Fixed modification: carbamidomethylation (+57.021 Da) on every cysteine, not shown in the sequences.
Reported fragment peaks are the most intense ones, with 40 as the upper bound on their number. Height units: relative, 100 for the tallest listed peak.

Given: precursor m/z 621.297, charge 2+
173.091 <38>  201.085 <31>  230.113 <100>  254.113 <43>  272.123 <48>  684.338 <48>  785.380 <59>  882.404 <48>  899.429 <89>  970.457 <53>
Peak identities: 173.091 -> a2, 201.085 -> b2, 230.113 -> y3, 254.113 -> b3-H2O, 272.123 -> b3, 684.338 -> y7, 785.380 -> y8, 882.404 -> y9-NH3, 899.429 -> y9, 970.457 -> y10
Top hit: EAAANTNRPSPGG [99%]
Elemental formula: C49H80N18O20
Matched intensity: 100%
Backbone bonds with an ion: 6 of 12
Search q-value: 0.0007
Organism: Homo sapiens
Order taken from the database: E1-A2, N7-S10, P11-G13

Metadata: The sample is from Homo sapiens. Proteolysis was carried out with trypsin. The instrument in this experiment was Q Exactive Plus; ions were fragmented by HCD.